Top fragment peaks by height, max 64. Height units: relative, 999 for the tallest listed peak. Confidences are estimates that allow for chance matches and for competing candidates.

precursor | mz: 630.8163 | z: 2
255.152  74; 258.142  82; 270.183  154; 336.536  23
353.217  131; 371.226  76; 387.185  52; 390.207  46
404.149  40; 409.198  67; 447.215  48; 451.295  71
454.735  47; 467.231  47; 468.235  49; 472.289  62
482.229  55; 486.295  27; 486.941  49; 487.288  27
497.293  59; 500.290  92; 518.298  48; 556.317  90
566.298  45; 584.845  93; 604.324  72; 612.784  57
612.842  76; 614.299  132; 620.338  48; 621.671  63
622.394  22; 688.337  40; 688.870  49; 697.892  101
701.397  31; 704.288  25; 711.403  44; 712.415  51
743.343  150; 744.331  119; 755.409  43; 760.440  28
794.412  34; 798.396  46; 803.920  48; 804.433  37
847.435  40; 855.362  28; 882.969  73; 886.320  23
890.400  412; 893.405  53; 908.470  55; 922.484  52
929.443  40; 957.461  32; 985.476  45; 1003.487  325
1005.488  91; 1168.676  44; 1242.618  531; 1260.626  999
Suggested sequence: EKLFEFYER [confident, 99%]
Modified residues: none | Calculated monoisotopic mass: 1259.6186 Da | Mass error: -0.5 ppm | Share of listed intensity explained: 46% | Bond coverage: 7 of 8 | Source protein: NADH dehydrogenase subunit 7 (CHLRE_09g405850v5, Q6V9A8) | Precursor neutral mass: 1259.618 Da
Peak identities: parent = 1260.626, y6 = 890.400, y7 = 1003.487, y5 = 743.343, y4 = 614.299, b3-H2O = 353.217, b4-H2O = 500.290, b2 = 258.142, b3 = 371.226, b4 = 518.298, y3 = 467.231, y7-H2O = 985.476, y8^2 = 566.298, b6 = 794.412, b7 = 957.461

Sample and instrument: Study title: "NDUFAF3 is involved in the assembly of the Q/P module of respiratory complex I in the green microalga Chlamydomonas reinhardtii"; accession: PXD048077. Species: Chlamydomonas reinhardtii. Proteolytic enzyme: trypsin. Measured on Q Exactive.